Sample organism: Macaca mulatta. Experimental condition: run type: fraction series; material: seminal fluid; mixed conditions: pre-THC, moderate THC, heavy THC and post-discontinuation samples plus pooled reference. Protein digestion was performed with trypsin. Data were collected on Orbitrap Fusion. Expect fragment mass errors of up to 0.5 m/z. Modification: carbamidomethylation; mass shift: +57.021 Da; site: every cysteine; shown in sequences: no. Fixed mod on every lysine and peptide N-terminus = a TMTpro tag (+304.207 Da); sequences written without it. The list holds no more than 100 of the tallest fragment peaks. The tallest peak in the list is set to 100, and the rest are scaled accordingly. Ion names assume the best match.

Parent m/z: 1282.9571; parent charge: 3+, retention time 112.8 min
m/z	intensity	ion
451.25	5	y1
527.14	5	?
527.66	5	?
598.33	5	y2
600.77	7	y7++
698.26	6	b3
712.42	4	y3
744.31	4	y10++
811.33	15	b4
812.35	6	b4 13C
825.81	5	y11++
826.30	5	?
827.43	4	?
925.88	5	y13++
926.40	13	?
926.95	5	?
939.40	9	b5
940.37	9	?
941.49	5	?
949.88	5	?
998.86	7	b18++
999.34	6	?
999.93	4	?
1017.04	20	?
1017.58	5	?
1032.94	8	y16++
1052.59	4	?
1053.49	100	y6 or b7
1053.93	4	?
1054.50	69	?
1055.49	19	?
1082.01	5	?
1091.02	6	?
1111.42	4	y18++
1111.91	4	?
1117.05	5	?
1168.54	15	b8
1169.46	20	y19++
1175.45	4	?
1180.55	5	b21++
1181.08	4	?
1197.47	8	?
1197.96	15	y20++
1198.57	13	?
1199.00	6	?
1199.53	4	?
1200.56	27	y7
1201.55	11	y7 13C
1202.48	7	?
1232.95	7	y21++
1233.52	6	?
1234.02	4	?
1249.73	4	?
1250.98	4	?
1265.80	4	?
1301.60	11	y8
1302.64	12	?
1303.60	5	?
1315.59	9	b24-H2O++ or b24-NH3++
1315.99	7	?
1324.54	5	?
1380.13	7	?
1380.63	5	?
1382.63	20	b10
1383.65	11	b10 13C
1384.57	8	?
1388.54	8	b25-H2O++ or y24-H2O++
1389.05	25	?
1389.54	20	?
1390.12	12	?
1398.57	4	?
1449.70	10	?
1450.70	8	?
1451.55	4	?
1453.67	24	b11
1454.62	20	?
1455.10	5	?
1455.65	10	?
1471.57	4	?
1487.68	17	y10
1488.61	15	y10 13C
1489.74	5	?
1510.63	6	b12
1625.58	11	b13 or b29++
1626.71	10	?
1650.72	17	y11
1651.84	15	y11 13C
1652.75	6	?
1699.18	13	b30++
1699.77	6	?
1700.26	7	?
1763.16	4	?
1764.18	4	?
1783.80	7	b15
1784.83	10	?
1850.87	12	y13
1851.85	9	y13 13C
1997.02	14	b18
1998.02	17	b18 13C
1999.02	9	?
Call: DFMIQGGDITAGDGTGGVSIYGETFPDENFK
Conf.: 0.99
Other contenders: none close
Mods: only the fixed ones; Molecular formula: C158[13C]14H258N36[15N]4O57S; Monoisotopic mass: 3845.8591 Da; Precursor error: -2.5 ppm; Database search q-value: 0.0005; Precursor neutral mass: 3845.849 Da; Residues the ladder does not order: D1-M3, G6-D8, I9-T10, G14-T15, G16-V18, S19-I20, G22-E23, F25-E28